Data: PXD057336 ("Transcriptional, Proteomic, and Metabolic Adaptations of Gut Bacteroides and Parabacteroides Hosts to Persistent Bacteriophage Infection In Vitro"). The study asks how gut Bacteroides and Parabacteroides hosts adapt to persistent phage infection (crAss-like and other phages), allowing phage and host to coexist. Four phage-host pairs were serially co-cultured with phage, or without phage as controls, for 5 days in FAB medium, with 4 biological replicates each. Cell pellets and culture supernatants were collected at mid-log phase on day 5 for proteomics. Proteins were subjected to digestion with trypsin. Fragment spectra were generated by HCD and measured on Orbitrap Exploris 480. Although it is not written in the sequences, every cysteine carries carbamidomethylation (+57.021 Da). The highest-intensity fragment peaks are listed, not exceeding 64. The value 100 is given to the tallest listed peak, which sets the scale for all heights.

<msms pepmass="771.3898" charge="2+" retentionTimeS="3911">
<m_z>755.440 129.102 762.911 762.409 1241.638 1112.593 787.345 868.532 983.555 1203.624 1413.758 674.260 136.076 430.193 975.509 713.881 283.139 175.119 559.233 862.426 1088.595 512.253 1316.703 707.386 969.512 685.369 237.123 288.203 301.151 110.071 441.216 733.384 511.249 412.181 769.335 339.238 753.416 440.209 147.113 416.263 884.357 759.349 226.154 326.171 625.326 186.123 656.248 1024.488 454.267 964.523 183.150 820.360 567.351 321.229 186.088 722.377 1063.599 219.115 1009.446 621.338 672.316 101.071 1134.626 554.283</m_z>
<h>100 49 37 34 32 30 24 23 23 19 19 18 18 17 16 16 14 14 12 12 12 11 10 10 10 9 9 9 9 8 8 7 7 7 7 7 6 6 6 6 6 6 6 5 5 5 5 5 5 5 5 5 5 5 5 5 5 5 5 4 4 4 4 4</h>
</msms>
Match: N(deam)GKEEDIPLEQLR, near certain
Chemical formula: C65H108N18O25; Bonds covered: 10 of 12; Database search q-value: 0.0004; Precursor neutral mass: 1540.765 Da; Order not shown by the fragments: P8-E10
Fragment matches: 755.440: y6; 1241.638: y10; 1112.593: y9; 787.345: b7; 868.532: y7; 983.555: y8; 674.260: b6; 430.193: b4; 713.881: y12^2+; 283.139: b3-H2O; 175.119: y1; 559.233: b5; 685.369: y11^2+; 288.203: y2; 301.151: b3; 412.181: b4-H2O; 769.335: b7-H2O; 416.263: y3; 759.349: a7; 326.171: int. DIP; 186.123: int. GK; 656.248: b6-H2O; 101.071: imm. Q